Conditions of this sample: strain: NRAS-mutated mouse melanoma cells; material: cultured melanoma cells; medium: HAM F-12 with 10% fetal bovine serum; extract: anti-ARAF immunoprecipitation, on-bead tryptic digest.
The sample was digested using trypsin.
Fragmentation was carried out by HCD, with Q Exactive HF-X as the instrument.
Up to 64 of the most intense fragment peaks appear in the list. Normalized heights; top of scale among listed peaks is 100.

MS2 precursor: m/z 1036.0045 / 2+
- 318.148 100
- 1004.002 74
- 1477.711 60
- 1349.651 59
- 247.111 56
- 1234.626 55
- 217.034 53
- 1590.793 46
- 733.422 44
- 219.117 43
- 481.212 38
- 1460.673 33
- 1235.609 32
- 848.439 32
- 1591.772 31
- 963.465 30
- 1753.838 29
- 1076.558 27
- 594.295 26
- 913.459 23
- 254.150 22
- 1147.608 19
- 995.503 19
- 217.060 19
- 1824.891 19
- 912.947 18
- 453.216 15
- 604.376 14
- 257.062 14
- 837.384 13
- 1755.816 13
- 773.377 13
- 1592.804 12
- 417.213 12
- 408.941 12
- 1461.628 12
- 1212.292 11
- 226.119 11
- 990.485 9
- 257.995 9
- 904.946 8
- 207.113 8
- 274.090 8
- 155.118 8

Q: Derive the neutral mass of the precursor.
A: 2069.994 Da, which is the difference m/z − 1.00728 multiplied by 2.

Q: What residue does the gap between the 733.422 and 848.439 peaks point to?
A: The residue mass of aspartate (D) is 115.027, which matches the gap of 115.017.

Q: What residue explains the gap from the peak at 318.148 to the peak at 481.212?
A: For a gap of 163.064, the match is tyrosine (Y), with residue mass 163.063.

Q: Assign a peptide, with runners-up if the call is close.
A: M[Oxidation]VAYLQDSALDDERLTSK (very strong)

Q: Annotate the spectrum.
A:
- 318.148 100 b3
- 1004.002 74 p-CH4SO++
- 1477.711 60 y13
- 1349.651 59 y12
- 247.111 56 b2
- 1234.626 55 y11
- 217.034 53 unknown
- 1590.793 46 y14
- 733.422 44 y6
- 219.117 43 a2
- 481.212 38 b4
- 1460.673 33 y13-NH3
- 1235.609 32 unknown
- 848.439 32 y7
- 1591.772 31 unknown
- 963.465 30 y8
- 1753.838 29 y15
- 1076.558 27 y9
- 594.295 26 b5
- 913.459 23 unknown
- 254.150 22 b3-CH4SO
- 1147.608 19 unknown
- 995.503 19 unknown
- 217.060 19 unknown
- 1824.891 19 y16
- 912.947 18 y16++
- 453.216 15 a4
- 604.376 14 y5
- 257.062 14 unknown
- 837.384 13 b7
- 1755.816 13 unknown
- 773.377 13 b7-CH4SO
- 1592.804 12 unknown
- 417.213 12 b4-CH4SO
- 408.941 12 unknown
- 1461.628 12 unknown
- 1212.292 11 unknown
- 226.119 11 unknown
- 990.485 9 unknown
- 257.995 9 unknown
- 904.946 8 unknown
- 207.113 8 unknown
- 274.090 8 unknown
- 155.118 8 unknown

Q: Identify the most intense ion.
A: m/z 318.148, ion b3, the first 3 residues (MVA), charge 1+.

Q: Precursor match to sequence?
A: The computed m/z is 1036.0042; the error is therefore +0.2 ppm.

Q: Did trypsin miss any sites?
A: Yes, 1: after R14.

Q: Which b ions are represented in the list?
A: b2, b3, b4, b5 and b7.